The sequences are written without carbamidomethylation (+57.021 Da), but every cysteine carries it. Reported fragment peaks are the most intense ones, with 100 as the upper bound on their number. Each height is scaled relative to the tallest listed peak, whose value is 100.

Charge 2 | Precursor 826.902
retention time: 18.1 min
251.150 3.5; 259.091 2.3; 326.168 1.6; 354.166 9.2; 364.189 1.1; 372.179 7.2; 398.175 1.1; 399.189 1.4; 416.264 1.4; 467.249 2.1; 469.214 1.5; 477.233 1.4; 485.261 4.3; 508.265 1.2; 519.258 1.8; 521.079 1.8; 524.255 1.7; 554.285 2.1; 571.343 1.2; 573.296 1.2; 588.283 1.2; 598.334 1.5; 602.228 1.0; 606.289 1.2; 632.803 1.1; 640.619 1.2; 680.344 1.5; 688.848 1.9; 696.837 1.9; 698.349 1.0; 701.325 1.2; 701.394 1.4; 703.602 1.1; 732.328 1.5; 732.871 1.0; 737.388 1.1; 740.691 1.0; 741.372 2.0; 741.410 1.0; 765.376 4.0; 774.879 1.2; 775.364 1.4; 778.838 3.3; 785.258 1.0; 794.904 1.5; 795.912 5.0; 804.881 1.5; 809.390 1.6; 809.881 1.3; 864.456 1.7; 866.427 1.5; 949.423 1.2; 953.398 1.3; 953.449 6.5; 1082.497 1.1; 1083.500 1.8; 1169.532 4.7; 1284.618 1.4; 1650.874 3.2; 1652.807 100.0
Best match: HLM[Oxidation]LYDYDGILQR
P(correct): 0.90
Modified residues: oxidation on M3
Elemental formula: C74H113N19O22S
Theoretical neutral mass: 1651.8028 Da
Bonds covered: 4 of 12
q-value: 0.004
Protein match: Dehydrodolichyl diphosphate synthase complex subunit NUS1 (NUS1, Q12063)
Position in protein: 193-205
Species: Saccharomyces cerevisiae
Neutral mass: 1651.789 Da
Residues whose order the peaks leave open: H1-L2, M3-D6, D8-I10, L11-R13
Labelled peaks: 1652.807 [p], 251.150 [b(2)], 864.456 [y(7)], 794.904 [p-CH4SO++], 701.394 [y(6)], 416.264 [y(3)]

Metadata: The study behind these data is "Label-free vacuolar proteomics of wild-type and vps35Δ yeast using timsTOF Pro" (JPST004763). The biological material was derived from Saccharomyces cerevisiae. Experimental condition: strain: BY4741; material: isolated vacuoles; genotype: wild type; time: stationary phase. Cleavage enzyme: trypsin. Recorded on timsTOF Pro.